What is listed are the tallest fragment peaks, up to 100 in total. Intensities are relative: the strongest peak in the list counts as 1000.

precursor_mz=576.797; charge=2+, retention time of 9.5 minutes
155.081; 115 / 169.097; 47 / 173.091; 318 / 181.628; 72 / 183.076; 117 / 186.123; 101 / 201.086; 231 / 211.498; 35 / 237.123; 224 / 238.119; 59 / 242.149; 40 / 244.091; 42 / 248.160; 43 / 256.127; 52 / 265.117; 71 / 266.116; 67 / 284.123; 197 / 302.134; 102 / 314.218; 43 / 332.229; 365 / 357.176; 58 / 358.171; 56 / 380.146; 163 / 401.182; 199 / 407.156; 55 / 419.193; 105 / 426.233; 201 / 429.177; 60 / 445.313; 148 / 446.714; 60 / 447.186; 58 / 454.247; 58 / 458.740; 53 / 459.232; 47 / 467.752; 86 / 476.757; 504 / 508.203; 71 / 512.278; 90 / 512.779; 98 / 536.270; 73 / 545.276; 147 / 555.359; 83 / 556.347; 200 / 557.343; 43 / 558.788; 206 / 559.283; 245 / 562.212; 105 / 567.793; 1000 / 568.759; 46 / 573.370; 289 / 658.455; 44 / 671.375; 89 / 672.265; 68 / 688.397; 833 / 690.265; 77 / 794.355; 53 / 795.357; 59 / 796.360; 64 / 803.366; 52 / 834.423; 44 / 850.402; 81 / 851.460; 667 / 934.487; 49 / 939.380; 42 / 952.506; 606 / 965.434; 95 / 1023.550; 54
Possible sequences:
* EATYDQIKK(+57.02) (0.55)
* EATYDQIK(+57.02)K (0.20)
* other (0.25)
Localization is not certain.
Measured neutral mass: 1151.579 Da
Peaks accounted for, assuming the first:
- 173.091: a2
- 183.076: b2-H2O
- 186.123: y1-H2O
- 201.086: b2
- 237.123: internal-TY-CO
- 242.149: internal-QI
- 244.091: internal-DQ
- 265.117: internal-TY
- 284.123: b3-H2O
- 302.134: b3
- 314.218: y2-H2O
- 332.229: y2
- 357.176: internal-DQI
- 380.146: internal-TYD
- 407.156: internal-YDQ
- 426.233: y6 2+
- 445.313: y3
- 447.186: b4-H2O
- 467.752: y7-H2O 2+
- 476.757: y7 2+
- 508.203: internal-TYDQ
- 512.278: y8 2+
- 512.779: y8 2+ isotope
- 555.359: y4-H2O
- 556.347: y4-NH3
- 562.212: b5-H2O
- 567.793: p-H2O 2+
- 573.370: y4
- 671.375: y5-NH3
- 688.397: y5
- 690.265: b6-H2O
- 851.460: y6
- 952.506: y7
- 1023.550: y8

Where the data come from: The specimen is from Saccharomyces cerevisiae. Sample details: strain: BY4741; material: isolated vacuoles; genotype: vps35 deletion; time: stationary phase. Proteins were proteolysed with trypsin. The peptide ions were fragmented by HCD; the mass spectrometer was Orbitrap Eclipse.